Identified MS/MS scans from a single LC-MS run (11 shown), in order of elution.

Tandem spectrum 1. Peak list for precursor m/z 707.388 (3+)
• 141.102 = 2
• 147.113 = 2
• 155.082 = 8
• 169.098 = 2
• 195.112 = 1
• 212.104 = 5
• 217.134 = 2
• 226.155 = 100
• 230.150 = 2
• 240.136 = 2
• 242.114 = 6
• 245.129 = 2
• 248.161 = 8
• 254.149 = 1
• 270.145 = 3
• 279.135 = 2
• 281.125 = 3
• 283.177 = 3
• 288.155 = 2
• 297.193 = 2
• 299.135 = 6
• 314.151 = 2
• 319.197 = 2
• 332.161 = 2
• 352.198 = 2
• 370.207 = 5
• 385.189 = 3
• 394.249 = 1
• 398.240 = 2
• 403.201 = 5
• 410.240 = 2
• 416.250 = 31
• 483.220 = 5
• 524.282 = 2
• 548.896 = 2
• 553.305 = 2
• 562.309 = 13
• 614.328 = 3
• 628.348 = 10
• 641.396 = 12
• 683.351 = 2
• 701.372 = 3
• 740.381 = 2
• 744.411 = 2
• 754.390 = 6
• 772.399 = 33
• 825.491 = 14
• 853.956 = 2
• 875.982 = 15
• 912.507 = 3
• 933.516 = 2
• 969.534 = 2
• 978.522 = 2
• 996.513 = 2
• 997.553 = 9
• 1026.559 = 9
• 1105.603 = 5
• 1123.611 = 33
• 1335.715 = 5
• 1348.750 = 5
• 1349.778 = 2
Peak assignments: 147.113 (y1+); 248.161 (y2+); 319.197 (y3+); 416.250 (y4+); 641.396 (y6+); 825.491 (y8+); 912.507 (y9+); 969.534 (y10+); 1026.559 (y11+); 1123.611 (y12+); 562.309 (y12++); 1348.750 (y14+); 875.982 (y18++); 242.114 (b3+); 370.207 (b4+); 614.328 (b6+); 701.372 (b7+); 772.399 (b8+); 997.553 (b10+); 740.381 (b16++); 230.150 (y2-H2O+); 398.240 (y4-H2O+); 1105.603 (y12-H2O+); 553.305 (y12-H2O++); 352.198 (b4-H2O+); 683.351 (b7-H2O+); 754.390 (b8-H2O+); 978.522 (b21-H2O++); 141.102 (internal-AP-CO); 155.082 (internal-GP); 169.098 (internal-AP); 212.104 (internal-PGG); 217.134 (internal-PF-CO); 226.155 (internal-PK); 245.129 (internal-PF); 270.145 (internal-PAT); 283.177 (internal-GPK); 297.193 (internal-APK); 299.135 (internal-PGGS); 314.151 (internal-PFS-H2O); 332.161 (internal-PFS); 403.201 (internal-PFSA); 410.240 (internal-PSPK); 483.220 (internal-PGGSPS); 524.282 (internal-PKPGGS); 628.348 (internal-PKPFSA)
Match: SGPKPFSAPKPGGSPSPKPATK [99%]

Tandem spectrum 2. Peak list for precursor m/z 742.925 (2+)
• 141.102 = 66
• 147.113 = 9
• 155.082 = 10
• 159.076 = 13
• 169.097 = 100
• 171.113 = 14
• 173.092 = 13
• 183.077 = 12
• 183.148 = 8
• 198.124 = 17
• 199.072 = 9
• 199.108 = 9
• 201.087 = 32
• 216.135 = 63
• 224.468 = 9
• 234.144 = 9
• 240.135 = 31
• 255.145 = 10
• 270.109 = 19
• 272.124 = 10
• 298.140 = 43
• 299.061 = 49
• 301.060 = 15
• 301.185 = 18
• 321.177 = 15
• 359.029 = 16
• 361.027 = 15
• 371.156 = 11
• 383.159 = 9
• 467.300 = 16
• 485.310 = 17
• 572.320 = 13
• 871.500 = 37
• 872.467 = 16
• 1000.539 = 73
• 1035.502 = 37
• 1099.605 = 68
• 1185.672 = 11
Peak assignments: 147.113 (y1+); 301.185 (y3+); 572.320 (y5+); 871.500 (y8+); 1000.539 (y9+); 1099.605 (y10+); 171.113 (b2+); 485.310 (b5+); 240.135 (b3-H2O+); 467.300 (b5-H2O+); 270.109 (internal-DGP)
Match: LGSKVETVVRDGPK [99%]

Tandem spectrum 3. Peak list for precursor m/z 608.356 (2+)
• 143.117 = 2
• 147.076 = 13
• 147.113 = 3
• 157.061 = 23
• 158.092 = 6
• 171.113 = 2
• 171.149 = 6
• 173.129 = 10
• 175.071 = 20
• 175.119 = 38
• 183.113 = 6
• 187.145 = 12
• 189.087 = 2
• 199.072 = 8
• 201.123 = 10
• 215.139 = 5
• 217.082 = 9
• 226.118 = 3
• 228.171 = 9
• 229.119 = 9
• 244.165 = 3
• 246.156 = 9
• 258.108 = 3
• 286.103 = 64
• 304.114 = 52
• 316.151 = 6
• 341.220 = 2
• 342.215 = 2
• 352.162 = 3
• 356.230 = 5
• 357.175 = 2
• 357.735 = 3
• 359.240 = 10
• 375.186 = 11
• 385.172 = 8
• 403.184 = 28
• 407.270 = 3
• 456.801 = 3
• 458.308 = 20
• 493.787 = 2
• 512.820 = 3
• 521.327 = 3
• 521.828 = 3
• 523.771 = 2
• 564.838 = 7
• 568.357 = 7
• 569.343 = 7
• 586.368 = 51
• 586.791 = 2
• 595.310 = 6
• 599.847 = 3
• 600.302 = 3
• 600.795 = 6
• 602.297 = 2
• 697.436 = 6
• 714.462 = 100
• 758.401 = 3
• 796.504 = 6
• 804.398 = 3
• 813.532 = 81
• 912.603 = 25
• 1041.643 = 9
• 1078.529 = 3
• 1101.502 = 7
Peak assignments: 175.119 (y1+); 246.156 (y2+); 359.240 (y3+); 458.308 (y4+); 586.368 (y5+); 714.462 (y6+); 357.735 (y6++); 813.532 (y7+); 407.270 (y7++); 912.603 (y8+); 456.801 (y8++); 1041.643 (y9+); 521.327 (y9++); 564.838 (y10++); 175.071 (b2+); 304.114 (b3+); 403.184 (b4+); 758.401 (b7+); 158.092 (y1-NH3+); 342.215 (y3-NH3+); 569.343 (y5-NH3+); 697.436 (y6-NH3+); 796.504 (y7-NH3+); 157.061 (b2-H2O+); 286.103 (b3-H2O+); 385.172 (b4-H2O+); 147.076 (a2+); 375.186 (a4+); 599.847 (parent-NH3++); 189.087 (internal-SE-CO); 199.072 (internal-SE-H2O); 201.123 (internal-EV-CO); 217.082 (internal-SE); 228.171 (internal-VK); 229.119 (internal-EV); 316.151 (internal-SEV); 341.220 (internal-QVL); 356.230 (internal-VKQ); 521.828 (y9++ isotope)
Match: SSEVVKQVLAR [99%]

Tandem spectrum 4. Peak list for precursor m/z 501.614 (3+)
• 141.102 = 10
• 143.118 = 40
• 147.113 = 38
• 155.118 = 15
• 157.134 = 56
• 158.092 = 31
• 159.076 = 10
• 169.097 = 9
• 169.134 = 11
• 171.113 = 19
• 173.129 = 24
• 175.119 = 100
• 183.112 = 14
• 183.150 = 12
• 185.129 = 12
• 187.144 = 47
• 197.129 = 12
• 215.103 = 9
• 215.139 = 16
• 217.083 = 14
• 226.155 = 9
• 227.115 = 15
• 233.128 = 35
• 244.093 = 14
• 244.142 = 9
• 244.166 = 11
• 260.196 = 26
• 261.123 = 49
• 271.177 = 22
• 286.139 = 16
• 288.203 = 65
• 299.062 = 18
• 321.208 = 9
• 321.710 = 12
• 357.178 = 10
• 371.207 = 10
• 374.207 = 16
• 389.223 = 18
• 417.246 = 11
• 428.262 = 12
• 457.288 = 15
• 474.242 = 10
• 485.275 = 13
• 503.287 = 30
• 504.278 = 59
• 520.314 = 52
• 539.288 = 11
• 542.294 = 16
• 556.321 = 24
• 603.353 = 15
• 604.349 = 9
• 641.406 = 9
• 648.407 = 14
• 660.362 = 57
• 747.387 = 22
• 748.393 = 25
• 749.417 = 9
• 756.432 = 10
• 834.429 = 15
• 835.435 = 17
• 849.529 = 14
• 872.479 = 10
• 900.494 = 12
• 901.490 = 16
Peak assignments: 175.119 (y1+); 288.203 (y2+); 417.246 (y3+); 504.278 (y4+); 603.353 (y5+); 660.362 (y6+); 374.207 (y7++); 834.429 (y8+); 185.129 (b2+); 428.262 (b4+); 556.321 (b5+); 756.432 (b7+); 900.494 (b9+); 158.092 (y1-NH3+); 271.177 (y2-NH3+); 539.288 (b5-NH3+); 157.134 (a2+); 244.166 (a3+); 217.083 (internal-SE); 244.142 (internal-SR)
Match: ALSRQLSSGVSEIR [99%]

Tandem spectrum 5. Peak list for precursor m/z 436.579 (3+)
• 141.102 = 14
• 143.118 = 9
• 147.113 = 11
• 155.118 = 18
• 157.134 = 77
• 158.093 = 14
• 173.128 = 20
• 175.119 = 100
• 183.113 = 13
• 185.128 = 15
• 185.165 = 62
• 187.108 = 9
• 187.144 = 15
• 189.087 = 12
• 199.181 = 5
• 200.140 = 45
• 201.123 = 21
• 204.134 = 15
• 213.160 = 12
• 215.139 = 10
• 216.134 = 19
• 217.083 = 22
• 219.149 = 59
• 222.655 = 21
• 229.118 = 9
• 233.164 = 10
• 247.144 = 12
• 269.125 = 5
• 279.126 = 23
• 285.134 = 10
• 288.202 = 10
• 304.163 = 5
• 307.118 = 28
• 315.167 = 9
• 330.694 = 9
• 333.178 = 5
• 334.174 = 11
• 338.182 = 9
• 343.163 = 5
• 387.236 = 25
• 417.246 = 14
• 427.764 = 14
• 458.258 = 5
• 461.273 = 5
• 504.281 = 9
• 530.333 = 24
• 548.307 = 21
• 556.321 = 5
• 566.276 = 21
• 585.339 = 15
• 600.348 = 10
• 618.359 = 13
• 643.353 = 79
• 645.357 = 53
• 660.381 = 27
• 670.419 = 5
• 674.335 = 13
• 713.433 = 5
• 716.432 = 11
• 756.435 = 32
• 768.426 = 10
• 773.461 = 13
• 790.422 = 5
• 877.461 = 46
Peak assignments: 147.113 (y1+); 204.134 (y2+); 333.178 (y3+); 461.273 (y4+); 548.307 (y5+); 790.422 (y7+); 877.461 (y8+); 185.128 (b2+); 187.108 (y2-NH3+); 315.167 (y3-H2O+); 157.134 (a2+)
Match: ALFVSELSKEGK [99%]

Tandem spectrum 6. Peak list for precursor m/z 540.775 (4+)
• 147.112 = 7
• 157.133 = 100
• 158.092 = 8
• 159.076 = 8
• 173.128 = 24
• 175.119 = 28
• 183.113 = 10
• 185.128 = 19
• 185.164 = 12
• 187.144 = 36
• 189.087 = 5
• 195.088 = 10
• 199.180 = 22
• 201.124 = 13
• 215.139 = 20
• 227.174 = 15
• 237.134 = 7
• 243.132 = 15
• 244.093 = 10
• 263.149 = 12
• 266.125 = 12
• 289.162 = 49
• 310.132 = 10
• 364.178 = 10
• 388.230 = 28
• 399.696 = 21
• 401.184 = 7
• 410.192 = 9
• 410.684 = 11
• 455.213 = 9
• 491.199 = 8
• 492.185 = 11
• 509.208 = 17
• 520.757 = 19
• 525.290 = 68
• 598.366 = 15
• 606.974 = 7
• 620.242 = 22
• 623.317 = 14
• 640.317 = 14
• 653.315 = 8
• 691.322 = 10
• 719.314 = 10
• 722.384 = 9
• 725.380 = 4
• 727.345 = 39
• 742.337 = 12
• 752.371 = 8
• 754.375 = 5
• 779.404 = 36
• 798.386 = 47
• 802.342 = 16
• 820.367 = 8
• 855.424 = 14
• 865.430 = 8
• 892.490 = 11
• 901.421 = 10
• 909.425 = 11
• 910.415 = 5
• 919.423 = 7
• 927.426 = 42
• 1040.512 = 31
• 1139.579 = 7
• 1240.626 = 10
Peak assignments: 175.119 (y1+); 289.162 (y3+); 388.230 (y4+); 525.290 (y5+); 263.149 (y5++); 640.317 (y6+); 727.345 (y7+); 364.178 (y7++); 798.386 (y8+); 399.696 (y8++); 927.426 (y9+); 1040.512 (y10+); 520.757 (y10++); 1139.579 (y11+); 1240.626 (y12+); 185.128 (b2+); 158.092 (y1-NH3+); 909.425 (y9-H2O+); 455.213 (y9-H2O++); 725.380 (y14-H2O++); 752.371 (b15-NH3++); 157.133 (a2+); 159.076 (internal-AS); 173.128 (internal-VT-CO); 183.113 (internal-VT-H2O); 195.088 (internal-GH); 201.124 (internal-VT); 215.139 (internal-LE-CO); 237.134 (internal-HV); 243.132 (internal-LE); 244.093 (internal-QD); 266.125 (internal-HQ)
Match: ALQDAGHQVTVLEASDHVGGR [99%]

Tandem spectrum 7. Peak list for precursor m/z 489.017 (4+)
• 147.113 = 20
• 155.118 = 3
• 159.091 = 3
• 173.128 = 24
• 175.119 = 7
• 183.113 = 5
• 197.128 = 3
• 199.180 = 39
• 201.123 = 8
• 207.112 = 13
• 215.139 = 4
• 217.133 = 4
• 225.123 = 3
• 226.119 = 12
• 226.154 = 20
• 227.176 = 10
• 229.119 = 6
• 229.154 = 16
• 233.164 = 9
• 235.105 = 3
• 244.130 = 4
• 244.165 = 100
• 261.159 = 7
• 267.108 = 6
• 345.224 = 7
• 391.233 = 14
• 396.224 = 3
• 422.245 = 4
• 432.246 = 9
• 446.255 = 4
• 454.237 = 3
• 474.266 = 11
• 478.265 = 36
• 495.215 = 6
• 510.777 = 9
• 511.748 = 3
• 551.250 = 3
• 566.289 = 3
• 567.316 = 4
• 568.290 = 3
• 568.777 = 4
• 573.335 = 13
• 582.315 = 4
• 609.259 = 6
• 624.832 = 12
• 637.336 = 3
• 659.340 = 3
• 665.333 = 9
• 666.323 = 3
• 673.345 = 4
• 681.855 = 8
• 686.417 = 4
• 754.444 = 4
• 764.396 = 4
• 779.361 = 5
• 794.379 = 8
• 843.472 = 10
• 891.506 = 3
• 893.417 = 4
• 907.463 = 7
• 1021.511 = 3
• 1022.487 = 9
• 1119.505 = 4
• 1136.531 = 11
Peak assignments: 147.113 (y1+); 244.165 (y2+); 391.233 (y3+); 478.265 (y4+); 227.176 (b2+); 754.444 (b7+); 891.506 (b8+); 446.255 (b8++); 510.777 (b9++); 567.316 (b10++); 624.832 (b11++); 681.855 (b12++); 226.154 (y2-H2O+); 573.335 (y5-H2O+); 673.345 (b12-NH3++); 199.180 (a2+); 173.128 (internal-IS-CO); 183.113 (internal-IS-H2O); 201.123 (internal-IS); 207.112 (internal-SF-CO); 229.119 (internal-ID); 235.105 (internal-SF); 244.130 (internal-DK); 267.108 (internal-HE)
Match: IIDKNGIHELDNISFPK [99%]
Looks chimeric with: APQVSTPTLVEIGR/3 at m/z 489.94, with 175.119 (y1+); 345.224 (y3+); 396.224 (b4+); 474.266 (y4+); 686.417 (y6+)

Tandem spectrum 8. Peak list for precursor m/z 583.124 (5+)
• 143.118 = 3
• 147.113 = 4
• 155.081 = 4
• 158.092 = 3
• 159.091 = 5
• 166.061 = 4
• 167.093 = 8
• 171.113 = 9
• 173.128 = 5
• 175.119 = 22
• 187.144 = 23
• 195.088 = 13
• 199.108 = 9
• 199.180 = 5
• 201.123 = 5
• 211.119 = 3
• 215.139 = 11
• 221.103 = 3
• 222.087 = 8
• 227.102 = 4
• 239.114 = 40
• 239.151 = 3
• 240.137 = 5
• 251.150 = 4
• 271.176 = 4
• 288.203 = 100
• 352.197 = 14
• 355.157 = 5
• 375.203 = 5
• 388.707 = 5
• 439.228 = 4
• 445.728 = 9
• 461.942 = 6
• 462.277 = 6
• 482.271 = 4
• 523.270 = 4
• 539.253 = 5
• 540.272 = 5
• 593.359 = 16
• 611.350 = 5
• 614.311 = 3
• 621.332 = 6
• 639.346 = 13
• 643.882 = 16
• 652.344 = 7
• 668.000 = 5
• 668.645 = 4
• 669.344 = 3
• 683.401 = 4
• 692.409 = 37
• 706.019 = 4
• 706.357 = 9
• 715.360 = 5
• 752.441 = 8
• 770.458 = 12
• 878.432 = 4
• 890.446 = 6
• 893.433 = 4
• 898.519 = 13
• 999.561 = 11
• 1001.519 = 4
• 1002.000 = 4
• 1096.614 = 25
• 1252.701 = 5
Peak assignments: 175.119 (y1+); 288.203 (y2+); 593.359 (y10++); 643.882 (y11++); 692.409 (y12++); 461.942 (y12+++); 770.458 (y14++); 239.114 (b2+); 352.197 (b3+); 439.228 (b4+); 639.346 (b6+); 388.707 (b7++); 890.446 (b8+); 445.728 (b8++); 715.360 (b13++); 158.092 (y1-NH3+); 271.176 (y2-NH3+); 752.441 (y6-NH3+); 683.401 (y12-H2O++); 221.103 (b2-H2O+); 621.332 (b6-H2O+); 706.357 (b13-H2O++); 211.119 (a2+); 611.350 (a6+); 171.113 (internal-PT-CO); 173.128 (internal-LS-CO); 199.108 (internal-PT); 201.123 (internal-LS); 227.102 (internal-PE); 251.150 (internal-HL); 482.271 (internal-PIRD); 462.277 (y12+++ isotope)
Match: THLSLSHNPEQKGVPTGFVLPIRDIR [99%]

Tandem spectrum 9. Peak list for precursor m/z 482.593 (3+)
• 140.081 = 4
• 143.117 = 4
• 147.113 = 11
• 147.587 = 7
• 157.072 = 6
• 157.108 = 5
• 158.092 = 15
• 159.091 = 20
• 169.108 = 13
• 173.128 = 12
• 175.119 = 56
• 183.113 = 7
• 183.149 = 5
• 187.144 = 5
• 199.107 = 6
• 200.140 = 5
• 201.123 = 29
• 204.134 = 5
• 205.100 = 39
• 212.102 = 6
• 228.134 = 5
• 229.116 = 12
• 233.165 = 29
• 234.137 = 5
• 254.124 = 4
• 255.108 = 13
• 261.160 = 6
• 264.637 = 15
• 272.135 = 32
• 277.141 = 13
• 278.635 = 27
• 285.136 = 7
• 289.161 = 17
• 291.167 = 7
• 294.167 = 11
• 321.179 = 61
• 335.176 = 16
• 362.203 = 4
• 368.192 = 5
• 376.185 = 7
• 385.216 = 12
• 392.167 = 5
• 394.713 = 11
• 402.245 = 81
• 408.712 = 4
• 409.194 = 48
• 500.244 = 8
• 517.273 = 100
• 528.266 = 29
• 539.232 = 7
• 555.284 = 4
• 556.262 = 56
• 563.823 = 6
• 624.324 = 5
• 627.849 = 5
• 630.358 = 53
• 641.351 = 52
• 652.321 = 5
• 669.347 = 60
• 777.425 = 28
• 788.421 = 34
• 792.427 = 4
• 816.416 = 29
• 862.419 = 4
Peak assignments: 175.119 (y1+); 289.161 (y2+); 402.245 (y3+); 517.273 (y4+); 630.358 (y5+); 777.425 (y6+); 294.167 (b2+); 147.587 (b2++); 409.194 (b3+); 205.100 (b3++); 556.262 (b4+); 278.635 (b4++); 669.347 (b5+); 335.176 (b5++); 816.416 (b6+); 408.712 (b6++); 157.108 (y1-H2O+); 158.092 (y1-NH3+); 272.135 (y2-NH3+); 385.216 (y3-NH3+); 500.244 (y4-NH3+); 277.141 (b2-NH3+); 392.167 (b3-NH3+); 539.232 (b4-NH3+); 652.321 (b5-NH3+); 528.266 (a4+); 641.351 (a5+); 788.421 (a6+); 200.140 (internal-IN-CO); 201.123 (internal-ID-CO); 228.134 (internal-IN); 229.116 (internal-ID); 233.165 (internal-FL-CO); 261.160 (internal-FL); 376.185 (internal-DFL)
Match: HRDFLFIDINR [99%]

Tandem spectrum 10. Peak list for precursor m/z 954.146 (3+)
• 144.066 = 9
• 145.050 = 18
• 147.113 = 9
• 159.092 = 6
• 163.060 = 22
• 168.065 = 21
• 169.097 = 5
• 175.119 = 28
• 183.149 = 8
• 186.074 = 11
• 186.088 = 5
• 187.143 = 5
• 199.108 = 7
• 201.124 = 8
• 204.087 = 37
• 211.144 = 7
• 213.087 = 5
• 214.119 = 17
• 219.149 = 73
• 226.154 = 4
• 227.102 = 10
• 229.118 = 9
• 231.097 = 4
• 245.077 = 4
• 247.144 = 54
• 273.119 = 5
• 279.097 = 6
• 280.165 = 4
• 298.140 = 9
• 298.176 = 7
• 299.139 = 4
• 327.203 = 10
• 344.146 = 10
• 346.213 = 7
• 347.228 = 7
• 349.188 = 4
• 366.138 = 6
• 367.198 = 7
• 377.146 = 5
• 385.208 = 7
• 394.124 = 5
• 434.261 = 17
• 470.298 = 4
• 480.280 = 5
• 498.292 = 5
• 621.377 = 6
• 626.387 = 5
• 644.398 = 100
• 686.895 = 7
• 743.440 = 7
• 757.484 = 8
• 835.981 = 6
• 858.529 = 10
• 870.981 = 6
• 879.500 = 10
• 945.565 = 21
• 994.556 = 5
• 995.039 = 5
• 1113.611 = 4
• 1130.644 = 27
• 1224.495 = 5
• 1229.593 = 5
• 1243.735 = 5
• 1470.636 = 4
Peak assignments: 147.113 (y1+); 347.228 (y3+); 434.261 (y4+); 644.398 (y6+); 757.484 (y7+); 858.529 (y8+); 945.565 (y9+); 1130.644 (y11+); 1243.735 (y12+); 247.144 (b2+); 346.213 (b3+); 1470.636 (b13+); 626.387 (y6-H2O+); 1113.611 (y11-NH3+); 686.895 (y13-H2O++); 219.149 (a2+); 183.149 (internal-IP-CO); 186.088 (internal-GQ); 201.124 (internal-LS); 211.144 (internal-IP); 229.118 (internal-VE); 245.077 (internal-ED); 273.119 (internal-GQS); 279.097 (internal-DY); 280.165 (internal-PLS-H2O); 298.176 (internal-PLS); 344.146 (internal-VED); 377.146 (internal-NDF); 385.208 (internal-PLSS); 394.124 (internal-DYD); 498.292 (internal-PLSSL)
Match: FVVEDYDASSKNDFIGQSTIPLSSLK [90%]

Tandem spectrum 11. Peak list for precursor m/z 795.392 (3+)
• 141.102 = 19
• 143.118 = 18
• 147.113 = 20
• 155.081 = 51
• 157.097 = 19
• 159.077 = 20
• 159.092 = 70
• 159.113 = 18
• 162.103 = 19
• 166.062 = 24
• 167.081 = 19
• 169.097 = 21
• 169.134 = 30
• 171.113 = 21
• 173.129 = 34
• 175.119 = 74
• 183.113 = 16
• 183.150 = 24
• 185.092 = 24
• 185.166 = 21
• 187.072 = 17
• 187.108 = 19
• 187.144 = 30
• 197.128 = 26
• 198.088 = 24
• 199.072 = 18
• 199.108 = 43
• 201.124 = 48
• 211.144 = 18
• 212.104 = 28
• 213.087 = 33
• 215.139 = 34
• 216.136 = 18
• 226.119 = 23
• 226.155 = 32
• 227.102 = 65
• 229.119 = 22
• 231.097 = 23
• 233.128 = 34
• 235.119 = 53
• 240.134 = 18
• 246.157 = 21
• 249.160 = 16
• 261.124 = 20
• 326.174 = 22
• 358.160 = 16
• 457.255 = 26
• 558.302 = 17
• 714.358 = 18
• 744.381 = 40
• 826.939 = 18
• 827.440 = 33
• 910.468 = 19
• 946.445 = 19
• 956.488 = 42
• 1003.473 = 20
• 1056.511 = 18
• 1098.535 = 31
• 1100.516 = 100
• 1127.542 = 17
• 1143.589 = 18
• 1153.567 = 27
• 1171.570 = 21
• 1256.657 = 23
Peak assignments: 175.119 (y1+); 246.157 (y2+); 457.255 (y4+); 558.302 (y5+); 744.381 (y6+); 946.445 (y8+); 1003.473 (y9+); 1100.516 (y10+); 714.358 (b5+); 827.440 (b6+); 956.488 (b7+); 1171.570 (b9+); 1153.567 (b9-H2O+); 1143.589 (a9+); 159.092 (immonium W)
Match: RLEEWLENTLPGSDWTPNAR [99%]

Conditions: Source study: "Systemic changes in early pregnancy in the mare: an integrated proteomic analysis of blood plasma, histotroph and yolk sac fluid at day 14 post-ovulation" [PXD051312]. Species sampled: Equus caballus. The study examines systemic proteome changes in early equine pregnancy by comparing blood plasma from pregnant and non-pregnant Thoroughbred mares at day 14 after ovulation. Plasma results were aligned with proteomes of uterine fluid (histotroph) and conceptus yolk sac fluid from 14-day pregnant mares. Digestion protease: trypsin. The experiment used HCD for fragmentation.